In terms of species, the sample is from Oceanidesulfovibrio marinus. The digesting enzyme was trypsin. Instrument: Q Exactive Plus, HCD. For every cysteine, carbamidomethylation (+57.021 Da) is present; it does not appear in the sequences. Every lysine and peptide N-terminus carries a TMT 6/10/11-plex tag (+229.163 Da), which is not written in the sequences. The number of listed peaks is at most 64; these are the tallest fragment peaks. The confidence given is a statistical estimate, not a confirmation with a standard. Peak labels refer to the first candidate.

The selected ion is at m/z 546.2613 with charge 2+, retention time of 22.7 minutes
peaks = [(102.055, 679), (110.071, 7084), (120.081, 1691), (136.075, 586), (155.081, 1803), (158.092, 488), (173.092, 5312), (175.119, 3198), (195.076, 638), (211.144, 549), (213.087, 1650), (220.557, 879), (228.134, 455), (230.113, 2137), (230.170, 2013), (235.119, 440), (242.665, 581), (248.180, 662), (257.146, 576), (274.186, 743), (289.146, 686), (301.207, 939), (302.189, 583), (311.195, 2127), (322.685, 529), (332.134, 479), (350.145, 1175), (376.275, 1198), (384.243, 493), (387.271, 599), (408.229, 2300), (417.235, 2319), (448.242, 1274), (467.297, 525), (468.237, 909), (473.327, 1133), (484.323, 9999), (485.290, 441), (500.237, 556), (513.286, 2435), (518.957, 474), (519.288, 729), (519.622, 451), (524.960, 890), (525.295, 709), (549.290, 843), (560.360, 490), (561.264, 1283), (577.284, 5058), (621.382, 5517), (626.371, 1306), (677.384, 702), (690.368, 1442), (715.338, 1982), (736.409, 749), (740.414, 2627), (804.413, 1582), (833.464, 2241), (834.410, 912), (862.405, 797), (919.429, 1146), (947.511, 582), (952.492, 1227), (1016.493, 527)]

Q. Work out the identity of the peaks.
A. {"173.09": "y2", "230.11": "y3", "561.26": "b4", "715.34": "b6", "862.41": "b7", "919.43": "b8", "155.08": "y2-H2O", "834.41": "a7", "120.08": "imm F", "230.17": "intact tag"}

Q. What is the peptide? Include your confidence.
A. GCGGPGFGPG
Chance of being right: 99%

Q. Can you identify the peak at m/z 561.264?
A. mz=561.264; ion=b4; description=the first 4 residues (GCGG), charge 1+

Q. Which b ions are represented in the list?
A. b4, b6, b7 and b8.